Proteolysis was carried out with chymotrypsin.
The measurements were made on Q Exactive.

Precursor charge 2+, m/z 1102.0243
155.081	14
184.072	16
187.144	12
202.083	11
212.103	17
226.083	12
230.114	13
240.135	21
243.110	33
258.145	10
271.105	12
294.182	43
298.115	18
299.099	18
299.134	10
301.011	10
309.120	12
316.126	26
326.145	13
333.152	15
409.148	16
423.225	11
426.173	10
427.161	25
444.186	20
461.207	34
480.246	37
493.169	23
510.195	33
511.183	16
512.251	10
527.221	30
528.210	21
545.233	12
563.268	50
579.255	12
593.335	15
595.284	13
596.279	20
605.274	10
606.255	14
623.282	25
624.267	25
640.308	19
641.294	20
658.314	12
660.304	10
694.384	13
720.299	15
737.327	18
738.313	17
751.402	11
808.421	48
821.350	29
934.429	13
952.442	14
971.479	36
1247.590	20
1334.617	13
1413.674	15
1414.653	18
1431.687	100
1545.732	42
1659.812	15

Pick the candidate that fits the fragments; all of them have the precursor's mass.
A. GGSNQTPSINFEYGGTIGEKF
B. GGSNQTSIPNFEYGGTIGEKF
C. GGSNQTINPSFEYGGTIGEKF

Answer: C
Looking at matched b and y ions, we get 13 for A, 13 for B and 17 for C.

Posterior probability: 0.99
Annotation: 184.072 is b(3)-H2O; 202.083 is b(3); 212.103 is int NP; 230.114 is int QT; 240.135 is int EK-H2O; 243.110 is int NQ; 258.145 is int EK; 294.182 is y(2); 298.115 is b(4)-H2O; 299.099 is b(4)-NH3; 299.134 is int NPS; 316.126 is b(4); 423.225 is y(3); 426.173 is b(5)-H2O; 427.161 is b(5)-NH3; 444.186 is b(5); 461.207 is int PSFE; 480.246 is y(4); 527.221 is b(6)-H2O; 528.210 is b(6)-NH3; 545.233 is b(6); 593.335 is y(5); 624.267 is int PSFEY; 640.308 is b(7)-H2O; 641.294 is b(7)-NH3; 658.314 is b(7); 694.384 is y(6); 751.402 is y(7); 808.421 is y(8); 971.479 is y(9); 1247.590 is y(11); 1334.617 is y(12); 1413.674 is y(13)-H2O; 1414.653 is y(13)-NH3; 1431.687 is y(13); 1545.732 is y(14)